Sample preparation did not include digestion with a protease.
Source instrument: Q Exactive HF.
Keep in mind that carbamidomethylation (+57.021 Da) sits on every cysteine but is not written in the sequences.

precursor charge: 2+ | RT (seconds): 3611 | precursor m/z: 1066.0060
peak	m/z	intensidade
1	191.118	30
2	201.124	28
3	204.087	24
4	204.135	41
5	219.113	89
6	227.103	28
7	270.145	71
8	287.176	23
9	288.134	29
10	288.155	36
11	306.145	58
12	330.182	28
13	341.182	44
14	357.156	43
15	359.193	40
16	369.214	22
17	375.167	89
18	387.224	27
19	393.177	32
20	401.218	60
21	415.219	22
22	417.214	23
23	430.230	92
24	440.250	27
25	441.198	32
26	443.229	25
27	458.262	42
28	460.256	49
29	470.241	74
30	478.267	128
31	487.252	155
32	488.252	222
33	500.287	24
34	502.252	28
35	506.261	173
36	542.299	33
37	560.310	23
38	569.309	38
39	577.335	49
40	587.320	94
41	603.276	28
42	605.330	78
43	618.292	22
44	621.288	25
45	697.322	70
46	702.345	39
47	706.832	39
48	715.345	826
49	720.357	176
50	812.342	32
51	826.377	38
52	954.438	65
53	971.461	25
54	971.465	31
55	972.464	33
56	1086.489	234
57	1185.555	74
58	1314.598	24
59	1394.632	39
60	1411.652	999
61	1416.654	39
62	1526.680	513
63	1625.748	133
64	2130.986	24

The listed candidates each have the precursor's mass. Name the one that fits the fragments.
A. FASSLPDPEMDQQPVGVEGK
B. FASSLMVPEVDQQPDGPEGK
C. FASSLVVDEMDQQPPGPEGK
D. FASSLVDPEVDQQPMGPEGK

Answer: D

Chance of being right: 0.99
Annotation: 191.12 a2; 201.12 int SL; 204.14 y2; 219.11 b2; 227.10 int PE; 270.15 int SSL-H2O; 288.13 b3-H2O; 288.16 int SSL; 306.15 b3; 359.19 int ASSL; 375.17 b4-H2O; 387.22 int SSLV; 393.18 b4; 415.22 int SLVD; 430.23 y4; 441.20 int VDPE; 478.27 a5; 487.25 y5; 488.25 b5-H2O; 506.26 b5; 577.34 a6; 587.32 b6-H2O; 605.33 b6; 618.29 y6; 702.35 b7-H2O; 715.35 y7; 720.36 b7; 826.38 y8-NH3; 954.44 y9-NH3; 971.46 y9; 1086.49 y10; 1185.56 y11; 1314.60 y12; 1394.63 y13-NH3; 1411.65 y13; 1416.65 b13; 1526.68 y14; 1625.75 y15